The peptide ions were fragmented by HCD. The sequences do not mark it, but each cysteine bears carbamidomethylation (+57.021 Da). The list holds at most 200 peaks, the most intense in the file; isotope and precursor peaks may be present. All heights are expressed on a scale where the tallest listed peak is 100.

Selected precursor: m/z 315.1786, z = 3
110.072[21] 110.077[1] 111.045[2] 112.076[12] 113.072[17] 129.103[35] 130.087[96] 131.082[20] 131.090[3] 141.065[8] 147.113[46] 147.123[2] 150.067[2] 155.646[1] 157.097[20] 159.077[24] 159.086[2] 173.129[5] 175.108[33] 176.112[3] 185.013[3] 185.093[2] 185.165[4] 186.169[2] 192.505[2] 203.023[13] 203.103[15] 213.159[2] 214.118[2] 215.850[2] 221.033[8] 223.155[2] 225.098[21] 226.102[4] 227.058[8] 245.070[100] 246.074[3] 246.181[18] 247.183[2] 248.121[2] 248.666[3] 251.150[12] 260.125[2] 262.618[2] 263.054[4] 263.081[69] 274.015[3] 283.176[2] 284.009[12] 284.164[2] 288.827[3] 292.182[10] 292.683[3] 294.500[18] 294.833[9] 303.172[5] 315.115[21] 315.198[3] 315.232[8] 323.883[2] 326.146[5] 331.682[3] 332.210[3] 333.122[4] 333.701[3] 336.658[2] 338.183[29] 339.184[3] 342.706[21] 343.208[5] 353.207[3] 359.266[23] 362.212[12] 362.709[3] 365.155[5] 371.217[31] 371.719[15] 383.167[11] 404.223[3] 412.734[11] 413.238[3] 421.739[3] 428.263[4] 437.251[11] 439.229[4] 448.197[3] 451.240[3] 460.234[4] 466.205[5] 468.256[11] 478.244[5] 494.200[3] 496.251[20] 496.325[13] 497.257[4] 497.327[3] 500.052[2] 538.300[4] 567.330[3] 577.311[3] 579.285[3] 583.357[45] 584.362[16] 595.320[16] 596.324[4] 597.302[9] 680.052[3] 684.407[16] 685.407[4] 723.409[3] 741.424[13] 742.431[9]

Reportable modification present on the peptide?
Nope.

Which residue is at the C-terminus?
The residue is lysine (K).

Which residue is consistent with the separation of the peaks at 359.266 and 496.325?
The interval measures 137.059 and matches histidine (H), residue mass 137.059.

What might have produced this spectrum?
TTGTSHLVK [firm, 99%]

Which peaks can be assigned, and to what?
y1 +K (147.113), y2 +V (246.181), y3 +L (359.266), y4 +H (496.325), y4++ (248.666), y5 +S (583.357), y5++ (292.182), y6 +T (684.407), y6++ (342.706), y7 +G (741.424), y7++ (371.217), y8++ +T (421.739), b2 +TT (203.103), b3 +G (260.125), y1-H2O (129.103), y1-NH3 (130.087), y5-H2O++ (283.176), y6-H2O++ (333.701), y7-H2O (723.409), y7-H2O++ (362.212), y8-H2O++ (412.734), b2-H2O (185.093), a2 (175.108), int TG-CO (131.082), int TG-H2O (141.065), int TG (159.077), int LV-CO (185.165), int LV (213.159), int HL-CO (223.155), int SH (225.098), int HL (251.150), int TSH (326.146), int SHL (338.183), int GTSH (383.167), int SHLV (437.251), int TSHL (439.229), immonium H (110.072), y1-NH3 13C (131.090), a2 13C (176.112), int SH 13C (226.102), y2 13C (247.183), y5++ 13C (292.683), int SHL 13C (339.184), y6++ 13C (343.208), y7++ 13C (371.719), y8-H2O++ 13C (413.238), y4 13C (497.327), y5 13C (584.362), y6 13C (685.407), y7 13C (742.431)

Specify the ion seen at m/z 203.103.
Peak at m/z 203.103, assigned b2: the first 2 residues (TT), charge 1+.

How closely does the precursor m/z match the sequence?
Calculation gives m/z 315.1784, hence an error of +0.6 ppm.